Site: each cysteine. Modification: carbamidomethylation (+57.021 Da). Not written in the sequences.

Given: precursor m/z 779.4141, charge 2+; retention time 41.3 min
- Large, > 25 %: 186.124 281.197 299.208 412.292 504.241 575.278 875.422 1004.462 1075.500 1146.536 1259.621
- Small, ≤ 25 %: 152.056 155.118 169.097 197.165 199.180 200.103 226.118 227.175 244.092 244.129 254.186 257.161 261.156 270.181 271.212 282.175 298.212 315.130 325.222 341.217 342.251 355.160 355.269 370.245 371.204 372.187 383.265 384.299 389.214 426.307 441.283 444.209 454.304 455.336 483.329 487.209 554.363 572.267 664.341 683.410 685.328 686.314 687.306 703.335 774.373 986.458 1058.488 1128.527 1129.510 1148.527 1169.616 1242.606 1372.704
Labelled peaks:
mz,ion
261.156,y2 +NK
389.214,y3 +Q
504.241,y4 +D
575.278,y5 +A
703.335,y6 +Q
774.373,y7 +A
875.422,y8 +T
1004.462,y9 +E
1075.500,y10 +A
1146.536,y11 +A
1259.621,y12 +L
1372.704,y13 +I
186.124,b2 +GK
299.208,b3 +I
412.292,b4 +L
483.329,b5 +A
554.363,b6 +A
683.410,b7 +E
1169.616,b12
244.129,y2-NH3
371.204,y3-H2O
372.187,y3-NH3
487.209,y4-NH3
685.328,y6-H2O
686.314,y6-NH3
986.458,y9-H2O
1128.527,y11-H2O
1129.510,y11-NH3
1242.606,y12-NH3
169.097,b2-NH3
281.197,b3-H2O
271.212,a3
384.299,a4
455.336,a5
199.180,int(IL-CO)
200.103,int(AQ)
227.175,int(IL)
244.092,int(DQ)
298.212,int(ILA)
315.130,int(QAD)
355.269,int(KIL)
426.307,int(KILA)
Match: GKILAAETAQADQNK
Posterior probability: 0.99
Elemental formula: C65H112N20O24 | Calculated monoisotopic mass: 1556.8158 Da | Error: -1.4 ppm | Share of listed intensity explained: 85% | Source protein: Serine--tRNA ligase (serS, Q5LR07) | Protein positions: 39-53 | Protein's organism: Ruegeria pomeroyi | Neutral mass: 1556.814 Da

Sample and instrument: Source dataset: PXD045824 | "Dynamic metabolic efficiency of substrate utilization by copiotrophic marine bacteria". The study covers Alteromonas macleodii and Ruegeria pomeroyi DSS-3. Proteins were digested with trypsin. MS/MS acquired on Orbitrap Fusion.